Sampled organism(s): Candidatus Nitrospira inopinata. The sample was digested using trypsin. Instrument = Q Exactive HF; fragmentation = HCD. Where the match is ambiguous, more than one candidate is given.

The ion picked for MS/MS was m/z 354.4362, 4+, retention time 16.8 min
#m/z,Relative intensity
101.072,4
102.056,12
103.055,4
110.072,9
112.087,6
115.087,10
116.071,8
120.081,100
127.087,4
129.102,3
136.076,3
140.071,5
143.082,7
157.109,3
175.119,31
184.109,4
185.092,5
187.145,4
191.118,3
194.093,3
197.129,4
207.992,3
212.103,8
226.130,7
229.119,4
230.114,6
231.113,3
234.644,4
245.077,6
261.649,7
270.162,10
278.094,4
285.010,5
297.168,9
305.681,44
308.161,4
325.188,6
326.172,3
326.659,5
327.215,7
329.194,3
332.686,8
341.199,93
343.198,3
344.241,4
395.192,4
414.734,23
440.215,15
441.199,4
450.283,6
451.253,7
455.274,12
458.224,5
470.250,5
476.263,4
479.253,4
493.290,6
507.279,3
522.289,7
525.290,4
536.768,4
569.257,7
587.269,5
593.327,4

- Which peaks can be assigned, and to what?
  101.07 [a1], 102.06 [immonium E], 110.07 [immonium H], 112.09 [immonium R-17], 115.09 [internal AA-28], 120.08 [immonium F], 143.08 [internal AA], 157.11 [y1-18], 175.12 [y1], 212.10 [b2-18], 226.13 [y3-17^2], 229.12 [internal LD], 230.11 [b2], 234.64 [y3^2], 245.08 [internal DE], 261.65 [y4-17^2], 270.16 [y4^2], 297.17 [y5-17^2], 305.68 [y5^2], 325.19 [b3-18], 326.17 [b3-17], 332.69 [y6-17^2], 341.20 [y6^2], 343.20 [b3], 414.73 [y7^2], 440.22 [b4-18], 441.20 [b4-17], 451.25 [y3-17], 458.22 [b4], 470.25 [y8-18^2], 479.25 [y8^2], 522.29 [y4-17], 536.77 [y9^2], 569.26 [b5-18], 587.27 [b5], 593.33 [y5-17]

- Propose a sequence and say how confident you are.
  QTLDEFAAAHRR, probability 0.99

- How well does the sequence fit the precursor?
  A theoretical m/z of 354.4351 puts the error at +3.1 ppm.